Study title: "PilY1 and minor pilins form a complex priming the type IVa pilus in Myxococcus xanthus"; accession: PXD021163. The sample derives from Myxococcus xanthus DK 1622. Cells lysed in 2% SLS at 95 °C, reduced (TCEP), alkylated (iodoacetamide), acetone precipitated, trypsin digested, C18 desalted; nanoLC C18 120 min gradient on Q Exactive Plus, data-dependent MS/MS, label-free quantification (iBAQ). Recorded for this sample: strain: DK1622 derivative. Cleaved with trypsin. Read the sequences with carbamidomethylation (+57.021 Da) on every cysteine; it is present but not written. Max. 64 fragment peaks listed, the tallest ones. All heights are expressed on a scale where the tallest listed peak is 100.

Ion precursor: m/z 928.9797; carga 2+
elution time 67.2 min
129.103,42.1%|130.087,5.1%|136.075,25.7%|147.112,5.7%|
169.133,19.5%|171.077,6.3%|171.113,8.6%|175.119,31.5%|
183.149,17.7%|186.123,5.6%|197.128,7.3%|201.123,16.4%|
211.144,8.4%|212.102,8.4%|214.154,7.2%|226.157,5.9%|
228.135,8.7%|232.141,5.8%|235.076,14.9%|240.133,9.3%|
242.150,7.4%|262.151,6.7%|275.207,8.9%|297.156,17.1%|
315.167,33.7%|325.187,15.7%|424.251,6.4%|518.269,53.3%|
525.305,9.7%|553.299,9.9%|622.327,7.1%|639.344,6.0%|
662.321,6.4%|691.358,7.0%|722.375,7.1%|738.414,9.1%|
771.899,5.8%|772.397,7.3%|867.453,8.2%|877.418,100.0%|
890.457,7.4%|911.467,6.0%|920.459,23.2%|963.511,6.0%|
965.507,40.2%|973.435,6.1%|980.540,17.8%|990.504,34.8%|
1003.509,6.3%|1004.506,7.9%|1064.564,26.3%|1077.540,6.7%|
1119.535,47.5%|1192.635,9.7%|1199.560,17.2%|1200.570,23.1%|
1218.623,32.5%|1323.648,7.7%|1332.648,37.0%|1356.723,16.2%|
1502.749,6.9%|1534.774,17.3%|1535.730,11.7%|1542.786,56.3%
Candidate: KGEPLNVELPFDANTGR [high]
Modifications: none
Formula: C81H129N23O27
Precursor mass error: +1.1 ppm
Intensity explained: 58%
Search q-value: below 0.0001
Protein: Esterase (MXAN_4392, Q1D458)
Location: 228-244
Neutral mass: 1855.945 Da
Residues the ladder does not order: K1-G2, P4-L5, P10-D12, A13-T15
Peak identities:
- 877.42: y8
- 1542.79: y14
- 518.27: y5
- 1119.54: y10
- 1332.65: y12
- 990.50: y9
- 315.17: b3
- 1218.62: y11
- 175.12: y1
- 920.46: precursor-NH3(2+)
- 980.54: b9
- 183.15: PL-CO internal
- 297.16: b3-H2O
- 325.19: PLN internal
- 553.30: PLNVE internal
- 525.31: b5
- 738.41: b7
- 228.14: LN internal
- 211.14: PL internal
- 867.45: b8
- 772.40: y14(2+) 13C
- 622.33: b6-NH3
- 963.51: b9-NH3
- 639.34: b6
- 232.14: y2
- 771.90: y14(2+)
- 186.12: b2